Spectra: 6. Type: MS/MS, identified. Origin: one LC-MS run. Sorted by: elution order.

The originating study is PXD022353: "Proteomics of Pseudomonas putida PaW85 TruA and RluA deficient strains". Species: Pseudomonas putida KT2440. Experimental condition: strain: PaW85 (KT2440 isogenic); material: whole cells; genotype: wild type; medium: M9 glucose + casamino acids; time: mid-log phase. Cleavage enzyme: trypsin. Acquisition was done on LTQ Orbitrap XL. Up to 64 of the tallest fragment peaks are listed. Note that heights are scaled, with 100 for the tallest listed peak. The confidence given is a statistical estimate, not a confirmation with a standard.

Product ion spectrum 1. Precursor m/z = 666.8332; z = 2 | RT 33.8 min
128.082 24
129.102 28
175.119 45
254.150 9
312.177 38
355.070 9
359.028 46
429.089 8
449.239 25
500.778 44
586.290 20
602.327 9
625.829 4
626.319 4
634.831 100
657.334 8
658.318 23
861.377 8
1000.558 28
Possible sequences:
1. ASLSLQM(ox)HHHR, very strong, 99%
Molecular formula: C55H89N21O16S
Bond coverage: 5 of 10
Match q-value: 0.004
Precursor neutral mass: 1331.652 Da
Ion assignments: 175.119: y1; 254.150: b3-H2O; 312.177: y2; 449.239: y3; 586.290: y4; 634.831: p-CH4SO²⁺; 658.318: p-NH3²⁺; 861.377: y6

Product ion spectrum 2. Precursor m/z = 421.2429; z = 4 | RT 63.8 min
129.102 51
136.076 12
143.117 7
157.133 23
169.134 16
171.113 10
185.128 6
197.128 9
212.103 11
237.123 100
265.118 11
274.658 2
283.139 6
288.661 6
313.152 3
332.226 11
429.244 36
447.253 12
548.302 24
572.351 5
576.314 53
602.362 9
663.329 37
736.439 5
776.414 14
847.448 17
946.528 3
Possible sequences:
1. VKPNTPVVAIDTDGKK, strong, 90%
Molecular formula: C74H128N20O24
Bond coverage: 7 of 15
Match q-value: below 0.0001
Precursor neutral mass: 1680.942 Da
Ion assignments: 129.102: y1-H2O; 274.658: y5²⁺; 313.152: int. PNT; 332.226: y3; 429.244: y4-H2O; 447.253: y4; 548.302: y5; 663.329: y6; 736.439: b7; 776.414: y7; 847.448: y8; 946.528: y9

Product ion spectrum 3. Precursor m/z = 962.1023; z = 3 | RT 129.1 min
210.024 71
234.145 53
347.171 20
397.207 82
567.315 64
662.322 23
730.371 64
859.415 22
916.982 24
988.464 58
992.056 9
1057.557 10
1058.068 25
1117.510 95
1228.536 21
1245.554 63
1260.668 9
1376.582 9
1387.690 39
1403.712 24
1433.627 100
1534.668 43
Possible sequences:
1. QFAKPSPNYSTETGMQEEEYGLYSK, very strong, 99%
Molecular formula: C127H186N30O45S
Bond coverage: 12 of 24
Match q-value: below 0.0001
Precursor neutral mass: 2883.285 Da
Ion assignments: 234.145: y2; 347.171: b3; 397.207: y3; 567.315: y5; 730.371: y6; 859.415: y7; 988.464: y8; 1117.510: y9; 1228.536: y10-NH3; 1245.554: y10; 1376.582: y11; 1433.627: y12; 1534.668: y13

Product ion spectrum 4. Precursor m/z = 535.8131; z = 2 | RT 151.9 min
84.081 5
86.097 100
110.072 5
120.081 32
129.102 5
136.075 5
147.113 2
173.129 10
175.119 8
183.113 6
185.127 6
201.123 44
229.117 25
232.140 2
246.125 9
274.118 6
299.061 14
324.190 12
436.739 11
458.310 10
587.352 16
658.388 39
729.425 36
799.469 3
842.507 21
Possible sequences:
1. EVLAAELIGR, very strong, 99%
Molecular formula: C47H83N13O15
Bond coverage: 7 of 9
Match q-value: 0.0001
Precursor neutral mass: 1069.612 Da
Ion assignments: 86.097: imm(L/I); 175.119: y1; 185.127: int. LA; 201.123: a2; 229.117: b2; 232.140: y2; 324.190: b3-H2O; 458.310: y4; 587.352: y5; 658.388: y6; 729.425: y7; 842.507: y8

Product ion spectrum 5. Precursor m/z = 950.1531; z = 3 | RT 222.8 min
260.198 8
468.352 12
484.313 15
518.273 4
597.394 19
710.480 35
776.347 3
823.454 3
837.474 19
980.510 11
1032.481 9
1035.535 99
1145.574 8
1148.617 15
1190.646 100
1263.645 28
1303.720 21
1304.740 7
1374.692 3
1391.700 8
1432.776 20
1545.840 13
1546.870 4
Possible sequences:
1. VSTASSAEEGLILAQQDLPDYATLDLK, strong, 90%
Molecular formula: C124H202N30O46
Bond coverage: 8 of 26
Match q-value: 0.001
Precursor neutral mass: 2847.437 Da
Ion assignments: 260.198: y2; 518.273: y9²⁺; 823.454: y7; 1032.481: b11; 1035.535: y9; 1145.574: b12; 1148.617: y10; 1263.645: y11; 1391.700: y12

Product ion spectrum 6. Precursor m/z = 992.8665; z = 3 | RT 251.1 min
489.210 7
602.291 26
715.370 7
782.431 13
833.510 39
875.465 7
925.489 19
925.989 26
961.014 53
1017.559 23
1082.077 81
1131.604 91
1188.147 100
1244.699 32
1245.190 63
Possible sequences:
1. AGSC(cam)LLLVELATGQPFQSRDPSYLLLK, strong, 90%
Molecular formula: C134H218N34O40S
Bond coverage: 9 of 26
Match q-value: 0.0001
Precursor neutral mass: 2975.578 Da
Ion assignments: 489.210: b5; 602.291: b6; 715.370: b7; 782.431: y13²⁺; 833.510: y7; 925.489: y16²⁺; 925.989: y16²⁺ iso1; 961.014: y17²⁺; 1017.559: y18²⁺; 1082.077: y19²⁺; 1131.604: y20²⁺; 1188.147: y21²⁺; 1244.699: y22²⁺; 1245.190: y22²⁺ iso1